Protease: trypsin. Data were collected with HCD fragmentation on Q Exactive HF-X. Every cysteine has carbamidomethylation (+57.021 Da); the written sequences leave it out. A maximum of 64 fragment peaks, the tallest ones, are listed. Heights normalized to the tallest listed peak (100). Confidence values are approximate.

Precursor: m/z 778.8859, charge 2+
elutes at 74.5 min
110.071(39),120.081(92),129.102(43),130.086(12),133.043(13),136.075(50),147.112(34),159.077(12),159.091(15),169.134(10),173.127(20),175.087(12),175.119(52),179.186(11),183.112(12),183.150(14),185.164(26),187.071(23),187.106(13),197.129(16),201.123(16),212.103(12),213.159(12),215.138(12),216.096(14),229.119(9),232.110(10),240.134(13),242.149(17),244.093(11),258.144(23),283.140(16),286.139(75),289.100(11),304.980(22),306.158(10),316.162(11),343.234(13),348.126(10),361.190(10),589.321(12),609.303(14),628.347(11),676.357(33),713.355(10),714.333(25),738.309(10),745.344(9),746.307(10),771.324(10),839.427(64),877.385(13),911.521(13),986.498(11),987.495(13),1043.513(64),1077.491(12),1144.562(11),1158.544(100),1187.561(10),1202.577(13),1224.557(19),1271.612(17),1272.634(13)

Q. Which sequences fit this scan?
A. ADVIDGFYSTALER (near certain)

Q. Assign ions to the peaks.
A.
imm F	120.081
imm Y	136.075
a2	159.077
y1	175.119
VI-CO internal	185.164
b2	187.071
ID-CO internal	201.123
VI internal	213.159
ID internal	229.119
a3	258.144
b3	286.139
y5	589.321
y6	676.357
y7	839.427
y8	986.498
y8 iso1	987.495
y9	1043.513
y10	1158.544
y11	1271.612

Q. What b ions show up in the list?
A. b2 and b3.

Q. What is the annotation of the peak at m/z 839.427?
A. You are looking at y7 at m/z 839.427, which corresponds to the last 7 residues (YSTALER), charge 1+.

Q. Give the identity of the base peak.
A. It is y10 at m/z 1158.544: the last 10 residues (DGFYSTALER), charge 1+.

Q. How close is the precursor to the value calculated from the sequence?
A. The calculated m/z equals 778.8832; accordingly, the error equals +3.5 ppm.